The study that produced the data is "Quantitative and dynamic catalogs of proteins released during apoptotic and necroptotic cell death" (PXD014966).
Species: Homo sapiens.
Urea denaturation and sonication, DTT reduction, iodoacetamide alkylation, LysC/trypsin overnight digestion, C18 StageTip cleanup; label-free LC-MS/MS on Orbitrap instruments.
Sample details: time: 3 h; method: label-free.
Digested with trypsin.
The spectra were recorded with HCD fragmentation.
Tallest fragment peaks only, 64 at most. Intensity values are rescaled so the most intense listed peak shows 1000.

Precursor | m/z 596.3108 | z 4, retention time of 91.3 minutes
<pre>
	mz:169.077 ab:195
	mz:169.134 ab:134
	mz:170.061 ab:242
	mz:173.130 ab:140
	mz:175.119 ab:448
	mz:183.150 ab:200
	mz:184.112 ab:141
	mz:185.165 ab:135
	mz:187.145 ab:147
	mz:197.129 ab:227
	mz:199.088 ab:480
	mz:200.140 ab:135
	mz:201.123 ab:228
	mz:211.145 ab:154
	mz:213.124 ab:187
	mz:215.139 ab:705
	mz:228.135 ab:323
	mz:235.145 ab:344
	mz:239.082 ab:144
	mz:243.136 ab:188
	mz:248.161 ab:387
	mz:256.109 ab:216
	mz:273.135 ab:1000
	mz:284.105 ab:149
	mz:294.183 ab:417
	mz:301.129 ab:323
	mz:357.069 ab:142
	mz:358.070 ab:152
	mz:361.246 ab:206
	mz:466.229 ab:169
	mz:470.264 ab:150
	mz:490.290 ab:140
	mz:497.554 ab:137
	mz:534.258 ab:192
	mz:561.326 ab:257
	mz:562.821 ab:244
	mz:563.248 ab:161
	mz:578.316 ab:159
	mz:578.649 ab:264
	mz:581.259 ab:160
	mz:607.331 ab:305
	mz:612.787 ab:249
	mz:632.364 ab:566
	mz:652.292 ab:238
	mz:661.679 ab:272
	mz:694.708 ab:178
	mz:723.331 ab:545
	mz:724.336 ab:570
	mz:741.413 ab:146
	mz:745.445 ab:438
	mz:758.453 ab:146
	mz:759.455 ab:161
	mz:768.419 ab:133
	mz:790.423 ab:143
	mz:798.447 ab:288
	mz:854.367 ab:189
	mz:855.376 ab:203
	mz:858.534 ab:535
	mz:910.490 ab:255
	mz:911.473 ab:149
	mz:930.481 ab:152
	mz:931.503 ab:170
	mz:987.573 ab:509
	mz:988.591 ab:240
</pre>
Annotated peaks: 248.161 is y2, 273.135 is a2, 284.105 is b2-NH3, 301.129 is b2, 361.246 is y3, 490.290 is y4, 561.326 is y5, 562.821 is y10++, 578.316 is y16+++, 578.649 is y16+++ M+1, 607.331 is y17+++, 632.364 is y6, 661.679 is y18+++, 694.708 is y19+++, 745.445 is y7, 798.447 is y15++, 858.534 is y8, 910.490 is y17++, 987.573 is y9
ID: NWVYSHDGVSLHELLAAELTK
Conf.: secure
Lower-ranked matches: none
Mods: none; Chemical formula: C108H164N28O33; Precursor mass error: +5.3 ppm; Explained intensity: 39%; Source protein: Frataxin, mitochondrial (FXN, Q16595); Species: Homo sapiens
Probable co-eluting peptide: LNLEAINYMAADGDFK (3+, m/z 595.62): 228.135 is b2, 294.183 is y2, 466.229 is y4, 470.264 is b4, 581.259 is y5, 652.292 is y6, 723.331 is y7